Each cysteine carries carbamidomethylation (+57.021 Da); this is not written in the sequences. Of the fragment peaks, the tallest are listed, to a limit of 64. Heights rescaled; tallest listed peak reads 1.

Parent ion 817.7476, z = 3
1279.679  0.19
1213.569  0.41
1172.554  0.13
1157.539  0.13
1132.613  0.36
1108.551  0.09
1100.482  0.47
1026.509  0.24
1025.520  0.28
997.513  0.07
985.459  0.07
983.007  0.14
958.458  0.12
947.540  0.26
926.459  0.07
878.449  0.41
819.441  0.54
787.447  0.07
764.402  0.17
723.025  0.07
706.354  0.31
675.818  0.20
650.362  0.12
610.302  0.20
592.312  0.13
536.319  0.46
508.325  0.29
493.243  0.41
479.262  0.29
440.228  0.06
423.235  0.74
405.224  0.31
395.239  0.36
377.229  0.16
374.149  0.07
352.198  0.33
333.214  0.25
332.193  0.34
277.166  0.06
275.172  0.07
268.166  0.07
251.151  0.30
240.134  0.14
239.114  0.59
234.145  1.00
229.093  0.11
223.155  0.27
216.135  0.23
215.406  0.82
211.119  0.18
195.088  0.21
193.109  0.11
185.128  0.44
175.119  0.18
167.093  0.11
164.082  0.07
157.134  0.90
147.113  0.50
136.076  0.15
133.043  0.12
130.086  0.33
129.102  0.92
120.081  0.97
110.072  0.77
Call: AITHLNNNFM(ox)FGQKLNVCVSK, 0.99
Molecular formula: C107H171N31O31S2; Calculated mass: 2450.2199 Da; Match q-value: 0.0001; From protein: Heterogeneous nuclear ribonucleoprotein L (HNRNPL, P14866); Organism: Homo sapiens
Assignments: 234.15 is y2+, 120.08 is Imm-F, 129.10 is y1-H2O+, 157.13 is a2+, 110.07 is Imm-H, 423.24 is b4+, 239.11 is TH internal, 819.44 is y7+, 147.11 is y1+, 536.32 is b5+, 185.13 is b2+, 493.24 is y4+, 878.45 is b8+, 395.24 is a4+, 1132.61 is y10+, 130.09 is y1-NH3+, 352.20 is ITH internal, 706.35 is y6+, 405.22 is b4-H2O+, 251.15 is HL internal, 508.33 is a5+, 1025.52 is b9+, 223.16 is HL-CO internal, 947.54 is y8+, 333.21 is y3+, 216.14 is y2-H2O+, 1279.68 is y11+, 211.12 is TH-CO internal, 764.40 is b7+, 1172.55 is b10+, 592.31 is y5+, 958.46 is y16++, 650.36 is b6+, 133.04 is Imm-C(cam), 229.09 is NN internal, 1108.55 is b10-CH4SO+, 926.46 is y16-CH4SO++, 374.15 is NVC internal, 268.17 is b3-H2O+

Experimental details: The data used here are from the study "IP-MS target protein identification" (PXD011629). Sample conditions: material: SDS-PAGE gel band of immunoprecipitate; treatment: immunoprecipitation with monoclonal antibody; extract: antibody pull-down, in-gel digest. The proteins underwent trypsin digestion. Peptide fragmentation: HCD.